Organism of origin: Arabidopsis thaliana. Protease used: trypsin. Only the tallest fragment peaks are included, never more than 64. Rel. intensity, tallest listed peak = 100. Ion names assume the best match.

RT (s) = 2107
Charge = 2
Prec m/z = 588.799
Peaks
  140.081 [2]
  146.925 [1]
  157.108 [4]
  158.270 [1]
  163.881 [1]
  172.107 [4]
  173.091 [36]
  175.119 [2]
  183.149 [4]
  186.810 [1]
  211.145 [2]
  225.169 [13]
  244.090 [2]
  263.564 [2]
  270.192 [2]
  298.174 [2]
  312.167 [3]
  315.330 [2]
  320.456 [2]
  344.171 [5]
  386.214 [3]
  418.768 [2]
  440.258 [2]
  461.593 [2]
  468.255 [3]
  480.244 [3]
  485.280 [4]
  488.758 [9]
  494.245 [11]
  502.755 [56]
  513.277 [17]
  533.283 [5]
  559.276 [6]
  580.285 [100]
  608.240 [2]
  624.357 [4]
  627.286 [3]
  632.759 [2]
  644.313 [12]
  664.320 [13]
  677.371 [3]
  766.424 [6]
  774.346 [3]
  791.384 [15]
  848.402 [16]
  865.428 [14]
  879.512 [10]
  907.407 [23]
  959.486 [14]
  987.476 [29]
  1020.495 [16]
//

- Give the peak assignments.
  * 173.091 = y2 +PG
* 386.214 = y4 +GR
* 533.283 = y5 +F
* 664.320 = y6 +M
* 907.407 = y8 +NE
* 1020.495 = y9 +I
* 270.192 = b2 +RI
* 513.277 = b4 +NE
* 644.313 = b5 +M
* 791.384 = b6 +F
* 848.402 = b7 +G
* 502.755 = b8^2 +R
* 312.167 = y3-NH3
* 627.286 = b5-NH3
* 774.346 = b6-NH3
* 987.476 = b8-NH3
* 494.245 = b8-NH3^2
* 485.280 = a4
* 580.285 = parent-NH3^2
* 244.090 = int. NE

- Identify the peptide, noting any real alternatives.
  RINEMFGRPG (prob. 0.99)

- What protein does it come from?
  Alpha,alpha-trehalose-phosphate synthase [UDP-forming] 5 (TPS5, O23617), residues 399 to 408.

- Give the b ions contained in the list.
  b2, b4, b5, b6, b7 and b8.